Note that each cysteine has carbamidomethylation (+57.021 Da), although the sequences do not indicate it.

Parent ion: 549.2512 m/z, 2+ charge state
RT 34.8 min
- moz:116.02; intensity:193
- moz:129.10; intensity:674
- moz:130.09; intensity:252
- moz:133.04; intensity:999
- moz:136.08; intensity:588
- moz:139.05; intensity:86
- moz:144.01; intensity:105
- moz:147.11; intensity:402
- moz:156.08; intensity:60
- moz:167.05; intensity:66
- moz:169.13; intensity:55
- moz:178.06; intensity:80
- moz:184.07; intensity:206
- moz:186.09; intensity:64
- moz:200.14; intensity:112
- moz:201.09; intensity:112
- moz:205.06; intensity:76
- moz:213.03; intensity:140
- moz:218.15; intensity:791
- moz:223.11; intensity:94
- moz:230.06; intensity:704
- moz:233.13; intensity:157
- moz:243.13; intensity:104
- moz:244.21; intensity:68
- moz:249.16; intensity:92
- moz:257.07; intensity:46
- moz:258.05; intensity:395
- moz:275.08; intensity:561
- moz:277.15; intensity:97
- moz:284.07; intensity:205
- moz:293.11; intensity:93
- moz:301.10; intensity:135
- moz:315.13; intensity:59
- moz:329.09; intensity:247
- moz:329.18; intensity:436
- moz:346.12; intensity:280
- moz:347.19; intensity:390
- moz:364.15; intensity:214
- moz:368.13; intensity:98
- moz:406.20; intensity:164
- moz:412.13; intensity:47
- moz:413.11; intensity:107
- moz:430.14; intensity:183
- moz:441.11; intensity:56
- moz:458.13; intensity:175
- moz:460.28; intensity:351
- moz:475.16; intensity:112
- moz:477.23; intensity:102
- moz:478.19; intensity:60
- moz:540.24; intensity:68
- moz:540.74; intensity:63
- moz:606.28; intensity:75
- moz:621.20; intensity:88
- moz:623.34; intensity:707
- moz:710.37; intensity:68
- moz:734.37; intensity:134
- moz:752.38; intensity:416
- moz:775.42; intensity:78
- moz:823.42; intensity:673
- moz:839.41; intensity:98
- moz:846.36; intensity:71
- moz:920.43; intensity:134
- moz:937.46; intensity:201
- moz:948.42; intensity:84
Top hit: CNAEYLEAK - very high, 99%
Calculated mass: 1096.4859 Da
Matched intensity: 75%
Cleavages seen: 8 of 8
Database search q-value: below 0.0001
Precursor neutral mass: 1096.488 Da
Peak labels: y1-H2O at 129.10; y1-NH3 at 130.09; a1 at 133.04; imm(Y) at 136.08; y1 at 147.11; internal NA at 186.09; y2-H2O at 200.14; internal AE at 201.09; y2 at 218.15; internal LE at 243.13; internal YL-CO at 249.16; b2-H2O at 257.07; b2-NH3 at 258.05; b2 at 275.08; internal YL at 277.15; internal EY at 293.11; internal NAE at 315.13; b3-NH3 at 329.09; y3-H2O at 329.18; b3 at 346.12; y3 at 347.19; internal AEY at 364.15; internal EYL at 406.20; b4-NH3 at 458.13; y4 at 460.28; b4 at 475.16; internal AEYL at 477.23; internal NAEY at 478.19; prec-H2O²⁺ at 540.24; prec-NH3²⁺ at 540.74; b5-NH3 at 621.20; y5 at 623.34; y6-H2O at 734.37; y6 at 752.38; y7 at 823.42; y8-NH3 at 920.43; y8 at 937.46

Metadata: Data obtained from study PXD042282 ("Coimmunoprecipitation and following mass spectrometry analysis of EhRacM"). The specimen is from Entamoeba histolytica HM-1:IMSS. Sample details: strain: HM-1:IMSS; material: trophozoites; genotype: HA-EhRacM overexpression; treatment: DSP crosslinking; medium: BIS medium; extract: anti-HA co-immunoprecipitation eluate. The proteins underwent trypsin digestion. Source instrument: Orbitrap Fusion Lumos.